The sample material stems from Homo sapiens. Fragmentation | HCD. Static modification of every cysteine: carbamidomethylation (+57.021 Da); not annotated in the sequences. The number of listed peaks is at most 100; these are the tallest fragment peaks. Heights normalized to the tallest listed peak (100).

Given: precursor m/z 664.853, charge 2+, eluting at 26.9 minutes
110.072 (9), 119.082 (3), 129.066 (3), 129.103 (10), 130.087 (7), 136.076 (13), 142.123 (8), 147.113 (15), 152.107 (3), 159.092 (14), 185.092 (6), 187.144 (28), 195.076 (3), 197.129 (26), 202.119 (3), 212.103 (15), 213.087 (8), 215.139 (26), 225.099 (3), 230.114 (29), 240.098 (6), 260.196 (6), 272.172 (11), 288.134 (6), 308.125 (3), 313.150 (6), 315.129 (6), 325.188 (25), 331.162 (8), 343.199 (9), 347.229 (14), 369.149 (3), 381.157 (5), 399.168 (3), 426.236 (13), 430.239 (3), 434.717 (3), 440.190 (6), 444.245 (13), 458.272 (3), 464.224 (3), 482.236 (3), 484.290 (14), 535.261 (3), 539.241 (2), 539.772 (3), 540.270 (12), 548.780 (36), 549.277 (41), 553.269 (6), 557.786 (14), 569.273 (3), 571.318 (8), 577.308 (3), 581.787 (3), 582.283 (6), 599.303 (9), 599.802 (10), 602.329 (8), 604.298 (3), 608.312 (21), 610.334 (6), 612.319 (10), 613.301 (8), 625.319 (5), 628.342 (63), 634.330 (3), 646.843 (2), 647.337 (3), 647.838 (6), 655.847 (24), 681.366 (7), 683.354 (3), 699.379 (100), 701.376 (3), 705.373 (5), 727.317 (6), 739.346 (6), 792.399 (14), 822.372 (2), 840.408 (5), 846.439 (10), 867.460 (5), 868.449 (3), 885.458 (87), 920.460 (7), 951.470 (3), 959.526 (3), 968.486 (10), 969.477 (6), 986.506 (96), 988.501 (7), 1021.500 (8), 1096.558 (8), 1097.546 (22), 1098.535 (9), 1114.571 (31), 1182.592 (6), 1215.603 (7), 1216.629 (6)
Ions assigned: 147.113 (y1) | 260.196 (y2) | 347.229 (y3) | 484.290 (y4) | 571.318 (y5) | 628.342 (y6) | 699.379 (y7) | 885.458 (y8) | 986.506 (y9) | 1114.571 (y10) | 557.786 (y10^2+) | 1215.603 (y11) | 608.312 (y11^2+) | 215.139 (b2) | 343.199 (b3) | 444.245 (b4) | 535.261 (b10^2+) | 1182.592 (b11) | 129.103 (y1-H2O) | 130.087 (y1-NH3) | 610.334 (y6-H2O) | 681.366 (y7-H2O) | 434.717 (y8-NH3^2+) | 969.477 (y9-NH3) | 1096.558 (y10-H2O) | 1097.546 (y10-NH3) | 548.780 (y10-H2O^2+) | 549.277 (y10-NH3^2+) | 599.303 (y11-H2O^2+) | 599.802 (y11-NH3^2+) | 197.129 (b2-H2O) | 325.188 (b3-H2O) | 426.236 (b4-H2O) | 612.319 (b5-H2O) | 613.301 (b5-NH3) | 683.354 (b6-H2O) | 187.144 (a2) | 655.847 (parent-H2O^2+) | 129.066 (AG internal) | 202.119 (TQ-CO internal) | 212.103 (TQ-H2O internal) | 225.099 (SH internal) | 230.114 (TQ internal) | 288.134 (TW internal) | 313.150 (TQT-H2O internal) | 331.162 (TQT internal) | 110.072 (imm. H) | 159.092 (imm. W)
Possible peptides:
* LTQTWAGSHSLK	near certain
Modified residues: none
From protein: HLA class I histocompatibility antigen, alpha chain E (HLA-E, P13747)
Observed mass: 1327.691 Da
Order not shown by the fragments: none